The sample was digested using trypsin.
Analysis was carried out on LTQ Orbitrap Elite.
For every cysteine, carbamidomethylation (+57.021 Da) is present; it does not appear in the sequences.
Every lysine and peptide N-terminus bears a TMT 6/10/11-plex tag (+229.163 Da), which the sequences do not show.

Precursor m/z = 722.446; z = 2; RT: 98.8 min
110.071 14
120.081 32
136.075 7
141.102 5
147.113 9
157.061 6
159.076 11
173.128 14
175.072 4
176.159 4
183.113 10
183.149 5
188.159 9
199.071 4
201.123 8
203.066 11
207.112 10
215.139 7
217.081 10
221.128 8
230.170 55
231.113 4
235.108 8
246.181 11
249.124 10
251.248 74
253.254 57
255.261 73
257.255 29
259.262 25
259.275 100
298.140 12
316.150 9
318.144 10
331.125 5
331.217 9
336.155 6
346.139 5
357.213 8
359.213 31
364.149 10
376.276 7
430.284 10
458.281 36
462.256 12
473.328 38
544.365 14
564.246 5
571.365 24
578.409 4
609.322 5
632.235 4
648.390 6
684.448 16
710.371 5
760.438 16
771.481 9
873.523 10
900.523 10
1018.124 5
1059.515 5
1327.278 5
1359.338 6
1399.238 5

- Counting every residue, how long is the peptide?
  Residues: 9.

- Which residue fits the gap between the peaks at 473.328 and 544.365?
  A residue mass of 71.037, that of alanine (A), matches the observed gap of 71.037.

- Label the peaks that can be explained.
  intact tag 230.170
internal EAP 298.140
a1+ 331.217
b1+ 359.213
y1+ 376.276
a2+ 430.284
b2+ 458.281
y2+ 473.328
y3+ 544.365
b3+ 571.365
b4+ 684.448
y5+ 760.438
b5+ 771.481
y6+ 873.523
b6+ 900.523

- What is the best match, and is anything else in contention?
  EVIISEAPK
How sure: confident